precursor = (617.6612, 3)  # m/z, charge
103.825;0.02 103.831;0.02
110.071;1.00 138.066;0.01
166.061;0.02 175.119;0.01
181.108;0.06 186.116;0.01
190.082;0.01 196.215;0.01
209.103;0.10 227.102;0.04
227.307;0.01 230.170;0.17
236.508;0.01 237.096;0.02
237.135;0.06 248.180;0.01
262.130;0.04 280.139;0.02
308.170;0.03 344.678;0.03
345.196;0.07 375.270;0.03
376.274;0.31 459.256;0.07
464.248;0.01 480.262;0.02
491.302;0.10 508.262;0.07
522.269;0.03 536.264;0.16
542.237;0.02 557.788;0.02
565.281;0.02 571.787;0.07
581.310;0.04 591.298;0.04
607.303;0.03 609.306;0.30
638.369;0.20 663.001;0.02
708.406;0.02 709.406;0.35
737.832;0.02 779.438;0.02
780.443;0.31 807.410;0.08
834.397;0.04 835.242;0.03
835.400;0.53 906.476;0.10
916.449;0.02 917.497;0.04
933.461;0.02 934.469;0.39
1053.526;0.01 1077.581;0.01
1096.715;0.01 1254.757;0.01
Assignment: [TMT6plex]-DYTPEVHAAFDK[TMT6plex]
Confidence in the match: almost certain
Other possibilities: none
Modifications: a TMT 6/10/11-plex tag on the N-terminus and a TMT 6/10/11-plex tag on K12
Chemical formula: C79[13C]8H129N17[15N]2O25
Calculated mass: 1849.9616 Da
Mass error: +0.1 ppm
Share of listed intensity explained: 89%
Fragment matches:
imm. H: 110.07
b5: 835.40
b6: 934.47
y4: 709.41
y1: 376.27
y5: 780.44
b3: 609.31
y3: 638.37
cleaved tag: 230.17
b7²⁺: 536.26
internal HA: 209.10
y2: 491.30
a6: 906.48
a5: 807.41
b1: 345.20
b2: 508.26
y6²⁺: 459.26
b8²⁺: 571.79
internal VH: 237.14
internal HA-CO: 181.11
internal PE: 227.10
a3: 581.31
y6: 917.50
b3-H2O: 591.30
b9²⁺: 607.30
internal VHA: 308.17
internal HAA: 280.14
a2: 480.26
b7-H2O: 1053.53

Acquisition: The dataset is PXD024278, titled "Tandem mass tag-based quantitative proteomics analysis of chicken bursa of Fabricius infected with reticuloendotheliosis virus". Derived from Gallus gallus. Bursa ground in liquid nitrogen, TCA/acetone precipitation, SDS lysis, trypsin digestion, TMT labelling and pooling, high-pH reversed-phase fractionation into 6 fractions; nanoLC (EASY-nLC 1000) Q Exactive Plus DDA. Enzyme used for proteolysis: trypsin. These are HCD spectra acquired on Q Exactive Plus.